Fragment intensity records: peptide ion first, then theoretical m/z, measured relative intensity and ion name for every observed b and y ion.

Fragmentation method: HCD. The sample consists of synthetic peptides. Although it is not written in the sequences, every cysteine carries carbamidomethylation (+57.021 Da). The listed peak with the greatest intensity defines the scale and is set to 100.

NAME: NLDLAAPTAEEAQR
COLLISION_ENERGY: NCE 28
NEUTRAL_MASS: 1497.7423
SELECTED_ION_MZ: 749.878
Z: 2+
#mz | norm. int. | annotation
901.437 | 100 | y8
972.474 | 43 | y9
1043.512 | 35 | y10
228.134 | 26 | b2
343.161 | 23 | b3
1271.623 | 15 | y12
1156.596 | 11 | y11
527.282 | 10 | b5
598.320 | 8 | b6
456.245 | 8 | b4
451.222 | 5 | y8 2+
503.257 | 3 | y4
374.215 | 3 | y3
804.385 | 3 | y7
703.337 | 3 | y6
632.300 | 2 | y5
175.119 | 2 | y1
486.741 | 2 | y9 2+
303.178 | 1 | y2

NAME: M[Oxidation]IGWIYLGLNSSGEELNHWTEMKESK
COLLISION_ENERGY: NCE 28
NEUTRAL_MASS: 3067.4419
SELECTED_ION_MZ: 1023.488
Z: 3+
#mz | norm. int. | annotation
261.127 | 100 | b2
318.148 | 83 | b3
504.228 | 80 | b4
1088.502 | 43 | y19 2+
1226.576 | 39 | y21 2+
1015.986 | 34 | b18 2+
1038.492 | 32 | y8
617.312 | 28 | b5
1145.044 | 25 | y20 2+
1003.450 | 23 | y17 2+
780.375 | 21 | b6
1289.591 | 18 | b22 2+
1289.594 | 18 | y10
852.413 | 18 | y7
147.113 | 17 | y1
363.187 | 17 | y3
1283.118 | 15 | y22 2+
491.282 | 14 | y4
751.365 | 12 | y6

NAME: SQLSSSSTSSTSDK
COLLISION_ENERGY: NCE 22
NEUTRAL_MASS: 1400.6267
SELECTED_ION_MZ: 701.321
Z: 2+
#mz | norm. int. | annotation
216.098 | 100 | b2
1073.459 | 81 | y11
1186.543 | 72 | y12
329.182 | 51 | b3
986.427 | 35 | y10
899.395 | 22 | y9
812.363 | 20 | y8
416.214 | 20 | b4
593.775 | 13 | y12 2+
725.331 | 11 | y7
624.284 | 9 | y6
349.172 | 5 | y3
503.246 | 5 | b5
537.251 | 5 | y5
677.310 | 4 | b7
590.278 | 2 | b6
657.805 | 2 | y13 2+
450.219 | 1 | y4
1255.528 | 1 | b13
147.113 | 1 | y1

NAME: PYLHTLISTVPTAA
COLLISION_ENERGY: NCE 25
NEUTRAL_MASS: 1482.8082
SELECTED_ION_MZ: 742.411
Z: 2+
#mz | norm. int. | annotation
359.193 | 100 | y4
1125.630 | 33 | b10
838.482 | 12 | b7
612.314 | 7 | b5
662.369 | 7 | b12 2+
1026.562 | 6 | b9
161.092 | 5 | y2

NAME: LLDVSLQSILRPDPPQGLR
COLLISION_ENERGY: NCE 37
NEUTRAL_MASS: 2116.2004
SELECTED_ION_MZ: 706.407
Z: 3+
#mz | norm. int. | annotation
667.389 | 100 | y6
668.403 | 34 | b12 2+
342.202 | 14 | b3
227.175 | 10 | b2
946.023 | 7 | y17 2+
838.976 | 7 | y15 2+
175.119 | 4 | y1
888.510 | 4 | y16 2+
738.918 | 3 | y13 2+
674.888 | 2 | y12 2+
795.460 | 2 | y14 2+
879.468 | 2 | y8
1002.565 | 1 | y18 2+
570.336 | 1 | y5
518.288 | 1 | y9 2+
574.830 | 1 | y10 2+
631.372 | 1 | y11 2+
528.303 | 1 | b5
345.224 | 1 | y3
288.203 | 1 | y2
473.283 | 1 | y4
441.271 | 1 | b4
334.198 | 1 | y6 2+

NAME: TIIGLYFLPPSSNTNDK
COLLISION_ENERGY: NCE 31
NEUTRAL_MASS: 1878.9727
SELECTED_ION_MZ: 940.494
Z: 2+
#mz | norm. int. | annotation
959.443 | 100 | y9
1072.527 | 12 | y10
215.139 | 9 | b2
385.245 | 8 | b4
1219.595 | 8 | y11
862.390 | 7 | y8
1382.659 | 7 | y12
765.337 | 3 | y7
808.460 | 3 | b7
498.329 | 3 | b5
678.305 | 2 | y6
661.392 | 2 | b6
1552.764 | 2 | y14
591.273 | 2 | y5
328.223 | 2 | b3
480.225 | 2 | y9 2+
477.230 | 1 | y4
376.183 | 1 | y3
921.544 | 1 | b8
1495.743 | 1 | y13
262.140 | 1 | y2
1665.848 | 1 | y15
147.113 | 1 | y1

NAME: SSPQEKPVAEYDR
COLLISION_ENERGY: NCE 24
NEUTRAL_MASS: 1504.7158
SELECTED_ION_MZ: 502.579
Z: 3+
#mz | norm. int. | annotation
666.333 | 100 | y11 2+
175.071 | 25 | b2
617.807 | 7 | y10 2+
653.289 | 7 | y5
553.777 | 6 | y9 2+
425.209 | 5 | y7 2+
453.209 | 5 | y3
582.252 | 5 | y4
489.256 | 3 | y8 2+
849.410 | 3 | y7
657.320 | 3 | b6
608.796 | 2 | b11 2+
175.119 | 2 | y1
427.224 | 2 | b8 2+
327.148 | 1 | y5 2+
529.225 | 1 | b5
377.690 | 1 | b7 2+
709.849 | 1 | y12 2+
400.183 | 1 | b4
752.357 | 1 | y6
462.743 | 1 | b9 2+
853.441 | 1 | b8
290.146 | 1 | y2
291.630 | 1 | y4 2+
527.264 | 1 | b10 2+
1106.548 | 1 | y9
227.108 | 1 | y3 2+

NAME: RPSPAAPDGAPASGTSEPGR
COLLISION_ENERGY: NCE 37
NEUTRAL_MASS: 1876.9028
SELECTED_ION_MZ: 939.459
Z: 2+
#mz | norm. int. | annotation
329.193 | 100 | y3
792.400 | 100 | b8
1086.517 | 96 | y12
1549.724 | 33 | b17
775.366 | 31 | b17 2+
175.119 | 24 | y1
1298.597 | 23 | y14
920.458 | 22 | b10
1537.724 | 17 | y17
1721.809 | 16 | y19
958.459 | 14 | y10
580.320 | 13 | b6
254.161 | 12 | b2
458.236 | 7 | y4
849.421 | 7 | b9
1420.682 | 6 | b16
341.193 | 5 | b3
1624.756 | 5 | y18
703.337 | 5 | y7
544.778 | 5 | b12 2+

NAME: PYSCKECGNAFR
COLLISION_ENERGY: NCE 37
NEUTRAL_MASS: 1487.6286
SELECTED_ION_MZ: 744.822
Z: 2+
#mz | norm. int. | annotation
853.362 | 100 | y7
1228.520 | 88 | y10
724.320 | 81 | y6
981.457 | 54 | y8
261.123 | 39 | b2
1141.488 | 38 | y9
175.119 | 31 | y1
564.289 | 30 | y5
614.763 | 24 | y10 2+
1391.583 | 23 | y11
348.155 | 21 | b3
491.232 | 18 | y8 2+
571.247 | 16 | y9 2+
696.295 | 11 | y11 2+
322.187 | 9 | y2
393.224 | 6 | y3
507.267 | 5 | y4